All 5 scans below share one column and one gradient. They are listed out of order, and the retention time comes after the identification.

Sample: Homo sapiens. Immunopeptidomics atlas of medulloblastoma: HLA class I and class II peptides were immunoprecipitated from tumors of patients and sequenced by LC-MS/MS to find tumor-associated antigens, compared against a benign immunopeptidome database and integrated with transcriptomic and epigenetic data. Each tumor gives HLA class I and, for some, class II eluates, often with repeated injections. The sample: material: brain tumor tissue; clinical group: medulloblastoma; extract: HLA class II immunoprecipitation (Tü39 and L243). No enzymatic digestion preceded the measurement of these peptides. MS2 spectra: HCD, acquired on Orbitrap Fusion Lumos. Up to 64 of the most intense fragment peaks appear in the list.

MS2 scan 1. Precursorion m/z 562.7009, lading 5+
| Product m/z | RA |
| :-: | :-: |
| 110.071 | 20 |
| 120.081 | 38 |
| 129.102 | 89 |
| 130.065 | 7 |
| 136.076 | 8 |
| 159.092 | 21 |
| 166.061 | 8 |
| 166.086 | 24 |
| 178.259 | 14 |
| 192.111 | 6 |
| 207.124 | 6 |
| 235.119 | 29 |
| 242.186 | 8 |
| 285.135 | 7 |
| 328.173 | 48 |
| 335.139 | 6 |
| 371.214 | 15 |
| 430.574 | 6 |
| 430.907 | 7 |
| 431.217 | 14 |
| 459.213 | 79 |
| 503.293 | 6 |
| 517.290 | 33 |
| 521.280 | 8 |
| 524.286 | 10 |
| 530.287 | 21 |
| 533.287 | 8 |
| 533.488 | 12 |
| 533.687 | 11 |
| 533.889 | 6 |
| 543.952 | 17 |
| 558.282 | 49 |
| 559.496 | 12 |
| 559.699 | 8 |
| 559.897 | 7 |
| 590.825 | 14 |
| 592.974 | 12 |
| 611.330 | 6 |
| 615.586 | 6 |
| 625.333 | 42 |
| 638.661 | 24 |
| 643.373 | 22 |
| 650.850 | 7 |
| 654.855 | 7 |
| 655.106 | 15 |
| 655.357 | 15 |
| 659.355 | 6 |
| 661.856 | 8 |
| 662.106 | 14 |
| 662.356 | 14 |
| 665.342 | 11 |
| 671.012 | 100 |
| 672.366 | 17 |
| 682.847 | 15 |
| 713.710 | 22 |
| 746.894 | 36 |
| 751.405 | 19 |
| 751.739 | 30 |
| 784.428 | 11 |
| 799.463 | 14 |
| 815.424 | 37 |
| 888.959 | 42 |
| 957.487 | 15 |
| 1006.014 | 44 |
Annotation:
mz,ion
166.086,y1 +F
625.333,y9(2+)
682.847,y10(2+) +D
746.894,y11(2+) +K
815.424,y12(2+) +H
543.952,y12(3+)
888.959,y13(2+) +F
592.974,y13(3+)
957.487,y14(2+) +H
638.661,y14(3+)
1006.014,y15(2+) +P
671.012,y15(3+)
713.710,y16(3+) +K
751.405,y17(3+) +L
784.428,y18(3+) +V
328.173,b3 +RNG
459.213,b4 +M
558.282,b5 +V
799.463,b7 +LK
517.290,b9(2+) +PH
590.825,b10(2+) +F
659.355,b11(2+) +H
431.217,a4
530.287,a5
207.124,internal PH-28
235.119,internal PH
242.186,internal LK
285.135,internal HF
110.071,Imm-H
120.081,Imm-F
159.092,Imm-W
751.739,y17(3+)+i
What it could be: {"RNGMVLKPHFHKDWQRRVATWF": "very high, 99%"}
RT: 50.7 min

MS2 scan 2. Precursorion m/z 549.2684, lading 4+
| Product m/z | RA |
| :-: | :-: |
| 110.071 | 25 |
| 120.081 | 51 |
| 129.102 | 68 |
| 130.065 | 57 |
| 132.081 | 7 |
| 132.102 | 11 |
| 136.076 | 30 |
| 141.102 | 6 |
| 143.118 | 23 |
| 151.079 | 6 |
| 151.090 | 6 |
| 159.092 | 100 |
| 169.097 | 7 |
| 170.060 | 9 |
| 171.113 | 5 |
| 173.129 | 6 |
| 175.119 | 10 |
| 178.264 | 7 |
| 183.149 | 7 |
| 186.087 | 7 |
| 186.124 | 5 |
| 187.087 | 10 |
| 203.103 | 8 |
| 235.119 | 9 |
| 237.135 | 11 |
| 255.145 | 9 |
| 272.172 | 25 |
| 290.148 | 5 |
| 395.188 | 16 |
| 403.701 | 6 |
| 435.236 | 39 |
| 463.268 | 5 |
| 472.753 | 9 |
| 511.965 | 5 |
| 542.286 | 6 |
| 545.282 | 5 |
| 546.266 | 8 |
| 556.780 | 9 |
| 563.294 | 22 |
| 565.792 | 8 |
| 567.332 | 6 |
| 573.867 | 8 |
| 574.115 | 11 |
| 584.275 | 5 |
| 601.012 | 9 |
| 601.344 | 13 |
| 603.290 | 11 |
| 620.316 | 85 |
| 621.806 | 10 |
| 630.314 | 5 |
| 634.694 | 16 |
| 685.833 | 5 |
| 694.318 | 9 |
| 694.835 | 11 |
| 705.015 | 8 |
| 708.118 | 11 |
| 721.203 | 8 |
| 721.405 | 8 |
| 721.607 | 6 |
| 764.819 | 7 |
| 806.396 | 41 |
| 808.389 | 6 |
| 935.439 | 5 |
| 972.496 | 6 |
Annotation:
mz,ion
175.119,y1 +R
272.172,y2 +P
435.236,y3 +Y
563.294,y4 +Q
620.316,y5 +G
806.396,y6 +W
403.701,y6(2+)
935.439,y7 +E
235.119,b2 +HP
972.496,b8
630.314,b10(2+) +WT
694.835,b11(2+) +E
255.145,y2-17
545.282,y4-18
546.266,y4-17
603.290,y5-17
395.188,y6-17(2+)
621.806,b10-17(2+)
685.833,b11-18(2+)
186.087,internal GQ
186.124,internal KG
110.071,Imm-H
120.081,Imm-F
136.076,Imm-Y
159.092,Imm-W
What it could be: {"HPEKGYLFWTEWGQYPR": "very high, 99%"}
RT: 66.9 min

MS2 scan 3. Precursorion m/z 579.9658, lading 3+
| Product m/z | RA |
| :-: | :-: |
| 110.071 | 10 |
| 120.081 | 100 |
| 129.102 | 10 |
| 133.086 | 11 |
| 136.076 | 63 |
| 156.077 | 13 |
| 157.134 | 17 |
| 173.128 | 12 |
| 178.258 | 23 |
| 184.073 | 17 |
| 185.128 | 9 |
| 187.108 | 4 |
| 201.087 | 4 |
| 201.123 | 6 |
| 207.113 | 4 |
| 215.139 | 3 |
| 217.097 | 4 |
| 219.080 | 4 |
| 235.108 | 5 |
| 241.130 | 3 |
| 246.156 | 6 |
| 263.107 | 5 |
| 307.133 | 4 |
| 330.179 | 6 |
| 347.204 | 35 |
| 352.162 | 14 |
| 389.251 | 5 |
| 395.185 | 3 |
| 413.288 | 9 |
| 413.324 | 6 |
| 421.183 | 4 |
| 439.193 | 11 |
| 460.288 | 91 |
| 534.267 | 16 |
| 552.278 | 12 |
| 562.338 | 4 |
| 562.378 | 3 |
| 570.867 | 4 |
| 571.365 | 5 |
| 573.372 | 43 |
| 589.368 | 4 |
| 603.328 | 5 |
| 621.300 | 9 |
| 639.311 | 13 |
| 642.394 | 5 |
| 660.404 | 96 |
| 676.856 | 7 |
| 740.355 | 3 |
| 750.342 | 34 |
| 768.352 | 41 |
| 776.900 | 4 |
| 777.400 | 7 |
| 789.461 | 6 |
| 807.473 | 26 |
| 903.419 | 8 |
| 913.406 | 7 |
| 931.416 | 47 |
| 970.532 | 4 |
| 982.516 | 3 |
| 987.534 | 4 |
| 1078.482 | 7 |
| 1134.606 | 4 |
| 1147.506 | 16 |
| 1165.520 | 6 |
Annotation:
mz,ion
246.156,y2 +RA
347.204,y3 +T
460.288,y4 +L
573.372,y5 +L
660.404,y6 +S
807.473,y7 +F
970.532,y8 +Y
352.162,b3 +DVH
439.193,b4 +S
552.278,b5 +L
639.311,b6 +S
768.352,b7 +E
931.416,b8 +Y
1078.482,b9 +F
1165.520,b10 +S
330.179,y3-17
642.394,y6-18
789.461,y7-18
421.183,b4-18
534.267,b5-18
621.300,b6-18
750.342,b7-18
913.406,b8-18
1147.506,b10-18
187.108,a2
740.355,a7
903.419,a8
173.128,internal SL-28
201.123,internal SL
207.113,internal FS-28
215.139,internal LT
217.097,internal FS-18
235.108,internal FS
110.071,Imm-H
120.081,Imm-F
136.076,Imm-Y
What it could be: {"DVHSLSEYFSLLTRA": "very high, 99%"}
RT: 86.2 min

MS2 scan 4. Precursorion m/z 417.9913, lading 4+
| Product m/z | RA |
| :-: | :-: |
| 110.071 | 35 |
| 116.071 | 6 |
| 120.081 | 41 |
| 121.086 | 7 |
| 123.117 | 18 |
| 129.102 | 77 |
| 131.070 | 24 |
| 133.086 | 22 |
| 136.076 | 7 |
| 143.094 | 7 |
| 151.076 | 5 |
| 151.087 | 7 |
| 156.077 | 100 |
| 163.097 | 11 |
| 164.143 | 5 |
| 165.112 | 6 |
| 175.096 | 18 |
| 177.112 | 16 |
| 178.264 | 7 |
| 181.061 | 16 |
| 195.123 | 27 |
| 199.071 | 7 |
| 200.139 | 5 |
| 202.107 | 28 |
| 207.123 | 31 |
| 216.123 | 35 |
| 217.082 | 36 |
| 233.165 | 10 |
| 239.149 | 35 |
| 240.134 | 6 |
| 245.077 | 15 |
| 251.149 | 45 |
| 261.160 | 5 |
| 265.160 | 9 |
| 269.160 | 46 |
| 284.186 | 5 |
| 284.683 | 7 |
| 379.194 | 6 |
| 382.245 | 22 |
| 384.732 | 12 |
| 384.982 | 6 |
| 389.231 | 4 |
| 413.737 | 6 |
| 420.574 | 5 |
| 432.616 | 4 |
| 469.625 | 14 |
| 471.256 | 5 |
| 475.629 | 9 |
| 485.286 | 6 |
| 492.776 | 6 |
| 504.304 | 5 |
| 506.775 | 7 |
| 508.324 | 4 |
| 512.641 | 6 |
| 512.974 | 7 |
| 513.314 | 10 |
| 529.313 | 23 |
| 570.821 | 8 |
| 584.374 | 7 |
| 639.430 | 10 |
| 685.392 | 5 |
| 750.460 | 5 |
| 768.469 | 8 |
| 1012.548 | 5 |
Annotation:
mz,ion
156.077,y1 +H
269.160,y2 +I
382.245,y3 +I
529.313,y4 +F
265.160,y4(2+)
584.374,y10(2+)
432.616,y11(3+) +K
475.629,y12(3+) +E
245.077,b2 +DE
379.194,b6(2+)
471.256,b8(2+) +IA
1012.548,b9 +A
506.775,b9(2+)
570.821,b10(2+) +K
251.149,y2-18
217.082,a2
413.737,precursor-17(4+)
513.314,internal EKVR
110.071,Imm-H
120.081,Imm-F
121.086,Imm-F+i
What it could be: {"DEEKVRIAAKFIIH": "very high, 99%"}
RT: 47.1 min

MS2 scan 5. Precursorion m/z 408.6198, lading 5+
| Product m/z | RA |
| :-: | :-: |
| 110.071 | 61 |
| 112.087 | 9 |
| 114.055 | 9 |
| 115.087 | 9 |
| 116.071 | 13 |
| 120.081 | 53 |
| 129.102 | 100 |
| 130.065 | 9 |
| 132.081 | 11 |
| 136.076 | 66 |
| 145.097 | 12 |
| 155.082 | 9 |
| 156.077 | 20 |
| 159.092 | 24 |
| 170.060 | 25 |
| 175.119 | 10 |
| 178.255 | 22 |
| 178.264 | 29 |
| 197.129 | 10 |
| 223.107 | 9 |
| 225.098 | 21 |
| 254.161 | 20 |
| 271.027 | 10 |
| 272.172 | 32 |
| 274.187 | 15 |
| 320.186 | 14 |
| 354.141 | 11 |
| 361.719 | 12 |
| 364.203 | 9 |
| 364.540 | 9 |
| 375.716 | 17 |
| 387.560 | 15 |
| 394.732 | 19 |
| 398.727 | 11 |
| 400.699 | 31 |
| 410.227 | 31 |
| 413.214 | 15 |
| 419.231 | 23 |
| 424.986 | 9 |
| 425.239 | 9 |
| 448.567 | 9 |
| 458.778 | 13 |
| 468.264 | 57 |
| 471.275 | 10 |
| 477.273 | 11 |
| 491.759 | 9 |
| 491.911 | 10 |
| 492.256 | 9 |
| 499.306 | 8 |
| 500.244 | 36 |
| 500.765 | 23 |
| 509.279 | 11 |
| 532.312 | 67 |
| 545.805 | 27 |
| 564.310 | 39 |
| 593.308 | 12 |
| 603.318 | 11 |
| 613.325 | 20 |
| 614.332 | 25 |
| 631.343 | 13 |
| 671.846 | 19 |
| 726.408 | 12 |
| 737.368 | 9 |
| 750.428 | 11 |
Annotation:
mz,ion
413.214,y3 +HEK
500.244,y4 +S
613.325,y5 +I
726.408,y6 +I
750.428,b6
375.716,b6(2+)
419.231,b7(2+) +S
500.765,b8(2+) +Y
593.308,b10(2+) +QG
129.102,y1-18
410.227,b7-18(2+)
491.759,b8-18(2+)
492.256,b8-17(2+)
354.141,internal SHE
110.071,Imm-H
112.087,Imm-R-17
136.076,Imm-Y
What it could be: {"LERTIHSYQGQIISHEK": "very high, 99%"}
RT: 33.1 min